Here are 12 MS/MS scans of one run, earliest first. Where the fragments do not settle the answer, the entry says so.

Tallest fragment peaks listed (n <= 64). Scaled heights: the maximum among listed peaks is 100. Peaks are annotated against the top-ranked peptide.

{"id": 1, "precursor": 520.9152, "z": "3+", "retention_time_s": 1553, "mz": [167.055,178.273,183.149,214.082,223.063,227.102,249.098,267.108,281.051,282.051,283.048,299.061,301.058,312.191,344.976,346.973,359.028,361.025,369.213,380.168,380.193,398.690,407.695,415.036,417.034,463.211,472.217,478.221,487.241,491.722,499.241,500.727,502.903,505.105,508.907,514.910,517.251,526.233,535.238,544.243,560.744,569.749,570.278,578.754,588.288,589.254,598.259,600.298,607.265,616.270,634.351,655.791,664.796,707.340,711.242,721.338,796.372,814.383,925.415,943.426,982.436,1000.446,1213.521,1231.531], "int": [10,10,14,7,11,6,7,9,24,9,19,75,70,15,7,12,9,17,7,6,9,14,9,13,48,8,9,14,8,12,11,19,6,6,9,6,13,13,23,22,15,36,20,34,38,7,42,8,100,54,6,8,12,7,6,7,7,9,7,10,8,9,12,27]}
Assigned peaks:
mz,ion
267.108,b2 +EH
380.193,b3 +L
517.251,b4 +H
588.288,b5 +A
814.383,b7 +PE
407.695,b7^2
943.426,b8 +E
472.217,b8^2
1000.446,b9 +G
500.727,b9^2
544.243,b10^2 +S
1231.531,b12 +SG
616.270,b12^2
664.796,b13^2 +P
721.338,b14^2 +L
312.191,y3-18
369.213,y4-18
600.298,y7-18
707.340,y14-18^2
249.098,b2-18
499.241,b4-18
570.278,b5-18
796.372,b7-18
398.690,b7-18^2
925.415,b8-18
463.211,b8-18^2
982.436,b9-18
491.722,b9-18^2
535.238,b10-18^2
578.754,b11-18^2
1213.521,b12-18
607.265,b12-18^2
655.791,b13-18^2
514.910,parent-18^3
227.102,internal PE
Best match: EHLHAPEEGSSGPLT, probability 99%
Modified residues: none
Formula: C66H101N19O25
Error: +1.4 ppm
Intensity explained: 52%
Residues whose order the peaks leave open: E1-H2, P6-E7, S11-G12

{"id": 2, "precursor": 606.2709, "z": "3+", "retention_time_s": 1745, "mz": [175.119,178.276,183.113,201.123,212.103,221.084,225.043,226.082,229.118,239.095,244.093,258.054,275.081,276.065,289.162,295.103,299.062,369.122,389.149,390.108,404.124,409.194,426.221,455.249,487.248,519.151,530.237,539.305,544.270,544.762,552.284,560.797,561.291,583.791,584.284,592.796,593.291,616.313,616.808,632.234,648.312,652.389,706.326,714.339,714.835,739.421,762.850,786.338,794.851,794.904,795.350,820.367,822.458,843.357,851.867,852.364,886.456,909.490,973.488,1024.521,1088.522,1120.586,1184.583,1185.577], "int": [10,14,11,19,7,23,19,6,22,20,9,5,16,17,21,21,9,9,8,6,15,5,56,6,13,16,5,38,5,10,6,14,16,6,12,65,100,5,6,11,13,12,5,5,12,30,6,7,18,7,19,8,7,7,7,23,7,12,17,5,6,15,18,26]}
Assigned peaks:
mz,ion
175.119,y1 +R
289.162,y2 +N
426.221,y3 +H
539.305,y4 +I
652.389,y5 +L
739.421,y6 +S
886.456,y7 +M[Oxidation]
973.488,y8 +S
487.248,y8^2
1088.522,y9 +N[Deamidated]
544.762,y9^2
1185.577,y10 +P
593.291,y10^2
714.835,y12^2 +NE
794.851,y13^2 +C[Carbamidomethyl]
852.364,y14^2 +D
229.118,b2 +ID
389.149,b3 +C[Carbamidomethyl]
632.234,b5 +NE
409.194,y3-17
822.458,y7-64
909.490,y8-64
455.249,y8-64^2
1024.521,y9-64
561.291,y10-64^2
584.284,y10-18^2
762.850,y13-64^2
786.338,y13-17^2
843.357,y14-18^2
201.123,a2
226.082,internal NE-18
244.093,internal NE
275.081,internal C[Carbamidomethyl]N
276.065,internal DC[Carbamidomethyl]
390.108,internal DC[Carbamidomethyl]N
404.124,internal C[Carbamidomethyl]NE
519.151,internal DC[Carbamidomethyl]NE
795.350,y13^2 13C
Best match: IDC[Carbamidomethyl]NEPN[Deamidated]SM[Oxidation]SLIHNR, probability 95%
Modified residues: carbamidomethylation on C3, deamidation on N7 and oxidation on M9
Formula: C72H117N23O28S2
Error: +1.6 ppm
Intensity explained: 66%
Residues whose order the peaks leave open: N4-E5

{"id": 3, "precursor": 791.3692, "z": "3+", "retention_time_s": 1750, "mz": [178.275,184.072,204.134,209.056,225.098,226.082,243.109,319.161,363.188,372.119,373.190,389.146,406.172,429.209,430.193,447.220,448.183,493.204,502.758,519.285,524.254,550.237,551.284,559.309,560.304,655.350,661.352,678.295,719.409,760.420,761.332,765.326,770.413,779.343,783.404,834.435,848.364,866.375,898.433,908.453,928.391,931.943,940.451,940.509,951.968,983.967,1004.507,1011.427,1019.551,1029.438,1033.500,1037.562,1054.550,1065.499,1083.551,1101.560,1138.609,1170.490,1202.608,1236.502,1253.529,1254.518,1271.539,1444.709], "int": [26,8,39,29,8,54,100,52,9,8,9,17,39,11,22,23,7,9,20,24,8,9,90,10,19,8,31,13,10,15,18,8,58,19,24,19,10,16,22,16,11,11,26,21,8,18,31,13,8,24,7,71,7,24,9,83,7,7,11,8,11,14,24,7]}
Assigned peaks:
mz,ion
204.134,y2 +GK
319.161,y3 +N[Deamidated]
447.220,y4 +Q
560.304,y5 +I
661.352,y6 +T
760.420,y7 +V
1004.507,y9 +PM[Oxidation]
502.758,y9^2
1101.560,y10 +P
551.284,y10^2
1202.608,y11 +T
1444.709,y13 +NQ
940.451,y17^2
983.967,y18^2 +S
1065.499,y19^2 +Y
243.109,b2 +NQ
406.172,b3 +Y
493.204,b4 +S
928.391,b8
1170.490,b10 +NQ
1271.539,b11 +T
429.209,y4-18
430.193,y4-17
940.509,y9-64
1037.562,y10-64
1083.551,y10-18
519.285,y10-64^2
1138.609,y11-64
908.453,y17-64^2
931.943,y17-17^2
951.968,y18-64^2
1033.500,y19-64^2
225.098,b2-18
226.082,b2-17
389.146,b3-17
1253.529,b11-18
1254.518,b11-17
550.237,internal PNSHN
655.350,internal PPM[Oxidation]VTI
678.295,internal PNSHNQ
Best match: NQYSPNSHNQTPPM[Oxidation]VTIQN[Deamidated]GK, probability 95%
Modified residues: oxidation on M14 and deamidation on N19
Formula: C99H154N30O36S
Error: -0.2 ppm
Intensity explained: 73%
Residues whose order the peaks leave open: N1-Q2, P5-H8, N9-Q10, P13-M14, G20-K21

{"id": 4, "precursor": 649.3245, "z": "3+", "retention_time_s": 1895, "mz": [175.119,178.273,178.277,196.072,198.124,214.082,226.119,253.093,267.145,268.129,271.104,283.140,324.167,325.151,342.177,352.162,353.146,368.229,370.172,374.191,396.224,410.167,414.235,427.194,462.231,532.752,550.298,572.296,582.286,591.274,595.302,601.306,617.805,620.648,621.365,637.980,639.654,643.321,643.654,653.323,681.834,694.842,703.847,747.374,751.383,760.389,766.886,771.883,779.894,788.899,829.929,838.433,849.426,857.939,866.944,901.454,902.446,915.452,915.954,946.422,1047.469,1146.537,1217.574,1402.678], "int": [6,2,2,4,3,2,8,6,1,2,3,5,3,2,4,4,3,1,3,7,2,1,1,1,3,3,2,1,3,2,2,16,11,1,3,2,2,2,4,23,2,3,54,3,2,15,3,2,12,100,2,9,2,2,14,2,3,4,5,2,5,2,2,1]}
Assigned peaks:
mz,ion
175.119,y1 +R
462.231,y4 +TGE
591.274,y5 +E
747.374,y6 +R
374.191,y6^2
532.752,y9^2 +TTD
582.286,y10^2 +V
617.805,y11^2 +A
653.323,y12^2 +A
703.847,y13^2 +T
760.389,y14^2 +L
788.899,y15^2 +G
838.433,y16^2 +V
866.944,y17^2 +G
901.454,y18^2 +S[Dehydrated]
601.306,y18^3
214.082,b3 +GSS[Dehydrated]
271.104,b4 +G
370.172,b5 +V
427.194,b6 +G
946.422,y8-17
1047.469,y9-17
1146.537,y10-17
1217.574,y11-17
694.842,y13-18^2
751.383,y14-18^2
779.894,y15-18^2
857.939,y17-18^2
196.072,b3-18
253.093,b4-18
352.162,b5-18
342.177,a5
643.321,parent-18^3
643.654,parent-17^3
226.119,internal S[Dehydrated]GV
283.140,internal S[Dehydrated]GVG
Best match: GSS[Dehydrated]GVGLTAAVTTDRETGER, probability 80%; or GS[Dehydrated]SGVGLTAAVTTDRETGER, probability 10%

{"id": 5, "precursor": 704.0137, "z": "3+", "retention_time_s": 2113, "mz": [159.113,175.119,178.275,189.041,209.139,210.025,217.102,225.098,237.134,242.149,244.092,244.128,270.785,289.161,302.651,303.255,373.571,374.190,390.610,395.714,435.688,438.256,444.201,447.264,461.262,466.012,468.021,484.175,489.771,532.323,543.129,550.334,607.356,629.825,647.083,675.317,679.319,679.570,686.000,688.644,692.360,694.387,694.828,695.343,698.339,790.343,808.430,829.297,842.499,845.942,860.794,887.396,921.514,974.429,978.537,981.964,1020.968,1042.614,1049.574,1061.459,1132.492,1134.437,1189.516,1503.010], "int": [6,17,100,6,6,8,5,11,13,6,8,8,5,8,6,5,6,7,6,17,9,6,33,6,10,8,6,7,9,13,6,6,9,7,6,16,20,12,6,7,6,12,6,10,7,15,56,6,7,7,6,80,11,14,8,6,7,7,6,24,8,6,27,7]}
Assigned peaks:
mz,ion
175.119,y1 +R
289.161,y2 +N
675.317,y6
790.343,y7 +D
887.396,y8 +P
444.201,y8^2
974.429,y9 +S
1061.459,y10 +S
1132.492,y11 +A
1189.516,y12 +G
237.134,b2 +HV
550.334,b5 +ISI
607.356,b6 +G
694.387,b7 +S
808.430,b8 +N
921.514,b9 +I
461.262,b9^2
978.537,b10 +G
489.771,b10^2
1049.574,b11 +A
435.688,y8-17^2
532.323,b5-18
395.714,b8-18^2
209.139,a2
698.339,parent-17^3
242.149,internal IGA
Best match: HVISIGSNIGASSPDANSNNR, probability 99%
Modified residues: none
Formula: C85H140N30O33
Error: -0.3 ppm
Intensity explained: 55%
Residues whose order the peaks leave open: H1-V2, I3-I5, A16-N19

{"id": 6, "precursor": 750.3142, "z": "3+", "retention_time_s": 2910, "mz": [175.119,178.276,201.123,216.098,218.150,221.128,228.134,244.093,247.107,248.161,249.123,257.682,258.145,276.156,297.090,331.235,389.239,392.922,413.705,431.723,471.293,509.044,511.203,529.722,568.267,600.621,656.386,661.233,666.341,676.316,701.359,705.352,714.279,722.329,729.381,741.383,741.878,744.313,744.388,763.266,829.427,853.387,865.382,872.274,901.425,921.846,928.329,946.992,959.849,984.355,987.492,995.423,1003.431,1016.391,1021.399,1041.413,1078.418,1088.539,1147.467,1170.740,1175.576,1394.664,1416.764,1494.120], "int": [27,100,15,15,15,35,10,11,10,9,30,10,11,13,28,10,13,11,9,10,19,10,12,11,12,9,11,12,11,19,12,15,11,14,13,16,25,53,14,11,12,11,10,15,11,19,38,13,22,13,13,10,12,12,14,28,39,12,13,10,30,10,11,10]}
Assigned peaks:
mz,ion
276.156,y2 +EK
389.239,y3 +L
676.316,y6 +GDD
1021.399,y9 +DDD
511.203,y9^2
1078.418,y10 +G
1003.431,y18^2
244.093,b2 +QD
529.722,b9^2
258.145,y2-18
928.329,b8-17
1041.413,b9-17
921.846,b17-18^2
216.098,a2
744.313,parent-18^3
Best match: QDDADERDLLGDDDGDDLEK, probability 90%
Modified residues: none
Formula: C88H137N25O44
Error: -1.9 ppm
Intensity explained: 28%
Residues whose order the peaks leave open: Q1-D2, D3-L9, G15-D17, E19-K20

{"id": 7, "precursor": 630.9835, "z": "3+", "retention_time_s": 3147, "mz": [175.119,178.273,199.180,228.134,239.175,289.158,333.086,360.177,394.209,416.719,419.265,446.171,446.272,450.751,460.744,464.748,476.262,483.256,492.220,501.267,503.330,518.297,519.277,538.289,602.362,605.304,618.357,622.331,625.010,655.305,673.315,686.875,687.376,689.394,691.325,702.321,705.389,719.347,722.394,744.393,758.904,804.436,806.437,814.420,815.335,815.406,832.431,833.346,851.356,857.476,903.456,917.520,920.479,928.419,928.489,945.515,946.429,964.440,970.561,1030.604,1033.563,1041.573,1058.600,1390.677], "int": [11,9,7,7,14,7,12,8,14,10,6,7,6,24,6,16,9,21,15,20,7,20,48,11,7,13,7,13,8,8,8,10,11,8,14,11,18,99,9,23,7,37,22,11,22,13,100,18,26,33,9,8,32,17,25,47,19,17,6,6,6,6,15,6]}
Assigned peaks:
mz,ion
501.267,y5
673.315,y7 +GD
833.346,y8 +C[Carbamidomethyl]
946.429,y9 +L
492.220,b4
605.304,b5 +I
719.347,b6 +N
360.177,b6^2
832.431,b7 +I
416.719,b7^2
945.515,b8 +L
1058.600,b9 +L
1390.677,b12 +C[Carbamidomethyl]GD
483.256,y5-18
655.305,y7-18
815.335,y8-18
928.419,y9-18
702.321,b6-17
814.420,b7-18
815.406,b7-17
928.489,b8-17
464.748,b8-17^2
1041.573,b9-17
804.436,a7
917.520,a8
1030.604,a9
228.134,internal IN
333.086,internal C[Carbamidomethyl]GD
446.171,internal LC[Carbamidomethyl]GD
Best match: YRGDINILLC[Carbamidomethyl]GDPST[Dehydrated]SK, probability 30%; or YRGDINILLC[Carbamidomethyl]GD[Dehydrated]PSTSK, probability 25%; or YRGDINILLC[Carbamidomethyl]GDPSTS[Dehydrated]K, probability 15%; or YRGDINILLC[Carbamidomethyl]GDPS[Dehydrated]TSK, probability 15%

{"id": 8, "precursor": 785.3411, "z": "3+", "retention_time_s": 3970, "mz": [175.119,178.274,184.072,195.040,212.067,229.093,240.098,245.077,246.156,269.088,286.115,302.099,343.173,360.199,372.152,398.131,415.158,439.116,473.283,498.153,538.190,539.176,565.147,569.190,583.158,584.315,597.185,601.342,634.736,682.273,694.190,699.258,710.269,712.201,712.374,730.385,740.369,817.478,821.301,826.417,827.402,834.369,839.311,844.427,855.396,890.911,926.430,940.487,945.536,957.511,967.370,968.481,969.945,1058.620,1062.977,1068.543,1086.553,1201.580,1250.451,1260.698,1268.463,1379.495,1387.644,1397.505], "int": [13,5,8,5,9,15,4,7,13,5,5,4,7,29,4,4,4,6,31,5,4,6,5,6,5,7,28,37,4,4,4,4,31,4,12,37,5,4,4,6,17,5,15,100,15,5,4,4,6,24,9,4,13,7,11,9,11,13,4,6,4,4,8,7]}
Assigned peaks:
mz,ion
175.119,y1 +R
246.156,y2 +A
360.199,y3 +N
473.283,y4 +L
601.342,y5 +Q
730.385,y6 +E
844.427,y7 +N
957.511,y8 +I
1086.553,y9 +E
1201.580,y10 +D
1387.644,y12 +GE
229.093,b2 +NN
286.115,b3 +G
439.116,b4 +E[Cation:Al]
597.185,b6 +SA
710.269,b7 +I
839.311,b8 +E
967.370,b9 +Q
1268.463,b12 +GED
1397.505,b13 +E
343.173,y3-17
584.315,y5-17
712.374,y6-18
826.417,y7-18
827.402,y7-17
940.487,y8-17
1068.543,y9-18
212.067,b2-17
269.088,b3-17
821.301,b8-18
1250.451,b12-18
1379.495,b13-18
569.190,a6
682.273,a7
245.077,internal ED
302.099,internal GED
372.152,internal NEQ
Best match: NNGESAIEQGEDEINEQLNAR and an aluminium ion in place of three protons (+23.958 Da), position not fixed by the fragments, probability 90%

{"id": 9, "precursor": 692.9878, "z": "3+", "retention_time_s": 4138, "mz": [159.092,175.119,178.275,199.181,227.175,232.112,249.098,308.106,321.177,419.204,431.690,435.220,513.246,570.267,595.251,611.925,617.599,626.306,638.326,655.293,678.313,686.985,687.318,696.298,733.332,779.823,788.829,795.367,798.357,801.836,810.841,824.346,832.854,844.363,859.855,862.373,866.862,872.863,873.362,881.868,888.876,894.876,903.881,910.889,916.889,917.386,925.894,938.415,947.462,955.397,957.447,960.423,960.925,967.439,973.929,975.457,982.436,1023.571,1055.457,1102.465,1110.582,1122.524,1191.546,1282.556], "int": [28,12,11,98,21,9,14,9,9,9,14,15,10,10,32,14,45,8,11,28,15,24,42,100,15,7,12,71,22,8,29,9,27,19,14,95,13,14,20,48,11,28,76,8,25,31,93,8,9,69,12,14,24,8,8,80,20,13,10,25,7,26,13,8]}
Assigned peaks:
mz,ion
175.119,y1 +R
638.326,y5
798.357,y6 +C[Carbamidomethyl]
832.854,y14^2
925.894,y15^2 +W
617.599,y15^3
982.436,y16^2 +I
655.293,y16^3
227.175,b2 +II
419.204,y3-17
824.346,y14-17^2
916.889,y15-18^2
917.386,y15-17^2
973.929,y16-17^2
199.181,a2
686.985,parent-18^3
687.318,parent-17^3
159.092,immonium W
Best match: IIWGTNVSIQEC[Carbamidomethyl]TTNFR plus a calcium ion in place of two protons (+37.947 Da), site not determined, probability 40%

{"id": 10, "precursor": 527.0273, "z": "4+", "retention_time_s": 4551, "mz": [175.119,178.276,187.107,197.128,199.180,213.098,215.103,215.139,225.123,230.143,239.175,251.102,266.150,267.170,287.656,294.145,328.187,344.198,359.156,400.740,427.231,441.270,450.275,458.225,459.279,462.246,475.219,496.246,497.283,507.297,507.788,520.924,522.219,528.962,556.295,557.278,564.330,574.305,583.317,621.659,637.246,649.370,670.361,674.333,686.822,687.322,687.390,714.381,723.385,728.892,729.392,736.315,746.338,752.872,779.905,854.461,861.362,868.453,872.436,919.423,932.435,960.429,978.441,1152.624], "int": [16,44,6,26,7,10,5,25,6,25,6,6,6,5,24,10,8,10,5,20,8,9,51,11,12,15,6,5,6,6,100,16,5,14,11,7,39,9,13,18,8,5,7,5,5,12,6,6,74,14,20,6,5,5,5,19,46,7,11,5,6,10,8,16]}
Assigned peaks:
mz,ion
175.119,y1 +R
459.279,y3 +QR
230.143,y3^2
574.305,y4 +N[Deamidated]
287.656,y4^2
687.390,y5 +L
344.198,y5^2
400.740,y6^2 +I
450.275,y7^2 +V
507.788,y8^2 +D
564.330,y9^2 +L
728.892,y12^2 +DDV
528.962,y13^3 +K
583.317,y14^3 +Y
621.659,y15^3 +D
978.441,b8
441.270,y3-18
556.295,y4-18
557.278,y4-17
670.361,y5-17
225.123,b2-18
746.338,b6-18
861.362,b7-18
960.429,b8-18
215.139,a2
187.107,internal DV-28
215.103,internal DV
328.187,internal DVL
359.156,internal KDD
458.225,internal KDDV
522.219,internal DYKD
729.392,y12^2 13C
Best match: EIDYKDDVLDVILN[Deamidated]QRR, probability 98%
Modified residues: deamidation on N14
Formula: C91H149N25O32
Error: +0.0 ppm
Intensity explained: 60%
Residues whose order the peaks leave open: E1-I2, D6-V8, Q15-R16

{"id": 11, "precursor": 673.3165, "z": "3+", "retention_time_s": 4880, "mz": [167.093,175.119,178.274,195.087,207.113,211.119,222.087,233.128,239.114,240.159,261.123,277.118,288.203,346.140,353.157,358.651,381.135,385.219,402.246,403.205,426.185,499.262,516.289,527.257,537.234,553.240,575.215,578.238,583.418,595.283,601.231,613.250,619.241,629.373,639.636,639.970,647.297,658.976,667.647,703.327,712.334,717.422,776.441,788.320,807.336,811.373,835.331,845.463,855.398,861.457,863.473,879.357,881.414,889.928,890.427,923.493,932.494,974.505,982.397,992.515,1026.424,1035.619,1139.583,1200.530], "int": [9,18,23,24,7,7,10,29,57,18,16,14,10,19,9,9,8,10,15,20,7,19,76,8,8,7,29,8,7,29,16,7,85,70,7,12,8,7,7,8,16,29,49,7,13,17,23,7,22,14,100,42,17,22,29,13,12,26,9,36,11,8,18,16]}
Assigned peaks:
mz,ion
175.119,y1 +R
288.203,y2 +L
402.246,y3 +N
516.289,y4 +N
629.373,y5 +I
776.441,y6 +F
863.473,y7 +S
992.515,y8 +E
1139.583,y9 +F
639.636,y15^3
239.114,b2 +TH
353.157,b3 +N
619.241,b5 +LE[Cation:Al]
358.651,b6^2 +P
879.357,b7 +Y
1026.424,b8 +F
578.238,b9^2 +E
385.219,y3-17
499.262,y4-17
845.463,y7-18
974.505,y8-18
881.414,y14-18^2
601.231,b5-18
211.119,a2
667.647,parent-17^3
233.128,internal PY-28
261.123,internal PY
277.118,internal FE
381.135,internal NLE[Cation:Al]
537.234,internal PYFE
639.970,y15^3 13C
Best match: THNLEPYFESFINNLR and an aluminium ion in place of three protons (+23.958 Da), position not fixed by the fragments, probability 90%

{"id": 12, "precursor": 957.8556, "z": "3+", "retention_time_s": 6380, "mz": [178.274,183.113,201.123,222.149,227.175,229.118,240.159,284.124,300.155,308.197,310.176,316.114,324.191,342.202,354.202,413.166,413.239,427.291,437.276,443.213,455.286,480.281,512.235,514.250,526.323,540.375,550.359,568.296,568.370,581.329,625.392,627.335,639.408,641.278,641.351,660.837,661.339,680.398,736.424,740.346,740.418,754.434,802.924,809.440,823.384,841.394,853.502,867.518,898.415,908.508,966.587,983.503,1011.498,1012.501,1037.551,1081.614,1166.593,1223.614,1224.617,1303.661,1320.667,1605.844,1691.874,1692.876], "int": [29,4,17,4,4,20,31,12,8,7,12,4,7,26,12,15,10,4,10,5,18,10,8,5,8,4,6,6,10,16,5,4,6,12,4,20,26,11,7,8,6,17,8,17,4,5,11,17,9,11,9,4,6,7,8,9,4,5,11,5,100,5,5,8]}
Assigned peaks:
mz,ion
310.176,y2 +YK
480.281,y4 +GI
581.329,y5 +T
680.398,y6 +V
809.440,y7 +E
908.508,y8 +V
1037.551,y9 +E
1166.593,y10 +E
1223.614,y11 +G
1320.667,y12 +P
660.837,y12^2
853.502,b16^2
284.124,internal PGE
300.155,internal LAD
316.114,internal GEE
324.191,internal EVI-18
342.202,internal EVI
413.166,internal PGEE
413.239,internal LLAD
443.213,internal DLVD
455.286,internal EVIL
512.235,internal PGEEV
641.278,internal PGEEVE
661.339,y12^2 13C
Best match: REVILLADLVDVSKPGEEVEVTGIYK, probability 90%
Modified residues: none
Formula: C129H215N31O42
Error: -6.7 ppm
Intensity explained: 52%
Residues whose order the peaks leave open: R1-K14, G23-I24, Y25-K26

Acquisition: Sample organism: Saccharomyces cerevisiae. Proteins were cut into peptides with trypsin. MS/MS acquired on Orbitrap Fusion Lumos.